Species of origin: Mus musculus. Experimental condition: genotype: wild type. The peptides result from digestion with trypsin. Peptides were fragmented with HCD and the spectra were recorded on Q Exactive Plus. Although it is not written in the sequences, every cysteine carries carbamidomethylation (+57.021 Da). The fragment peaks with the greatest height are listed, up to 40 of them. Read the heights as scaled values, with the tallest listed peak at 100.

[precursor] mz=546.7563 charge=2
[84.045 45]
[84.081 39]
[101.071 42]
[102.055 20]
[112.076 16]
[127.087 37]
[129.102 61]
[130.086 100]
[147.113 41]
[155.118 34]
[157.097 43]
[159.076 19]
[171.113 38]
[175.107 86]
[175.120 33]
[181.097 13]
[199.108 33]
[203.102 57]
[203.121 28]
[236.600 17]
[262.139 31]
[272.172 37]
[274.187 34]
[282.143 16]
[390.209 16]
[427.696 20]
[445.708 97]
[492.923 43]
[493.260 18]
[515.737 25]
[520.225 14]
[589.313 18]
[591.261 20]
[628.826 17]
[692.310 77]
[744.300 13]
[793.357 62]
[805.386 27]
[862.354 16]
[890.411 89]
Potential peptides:
1. TTPTTAEEDK, confident
Elemental formula: C44H73N11O21; Calculated monoisotopic mass: 1091.4982 Da; Mass error: -0.2 ppm; Backbone bonds with an ion: 7 of 9; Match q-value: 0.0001; From protein: m7GpppN-mRNA hydrolase NUDT17 (Nudt17, Q9CWD3); Organism: Mus musculus; Precursor neutral mass: 1091.498 Da; Order taken from the database: none
Labelled peaks:
[84.045 45] [E-H2O immonium]
[84.081 39] [K-NH3 immonium]
[101.071 42] [?]
[102.055 20] [E immonium]
[112.076 16] [?]
[127.087 37] [?]
[129.102 61] [y1-H2O]
[130.086 100] [y1-NH3]
[147.113 41] [y1]
[155.118 34] [?]
[157.097 43] [?]
[159.076 19] [?]
[171.113 38] [int TP-CO]
[175.107 86] [a2]
[175.120 33] [?]
[181.097 13] [int TP-H2O]
[199.108 33] [int TP]
[203.102 57] [b2]
[203.121 28] [?]
[236.600 17] [?]
[262.139 31] [y2]
[272.172 37] [?]
[274.187 34] [?]
[282.143 16] [b3-H2O]
[390.209 16] [?]
[427.696 20] [?]
[445.708 97] [y8^2+]
[492.923 43] [?]
[493.260 18] [?]
[515.737 25] [?]
[520.225 14] [y4]
[589.313 18] [?]
[591.261 20] [y5]
[628.826 17] [?]
[692.310 77] [y6]
[744.300 13] [?]
[793.357 62] [y7]
[805.386 27] [?]
[862.354 16] [?]
[890.411 89] [y8]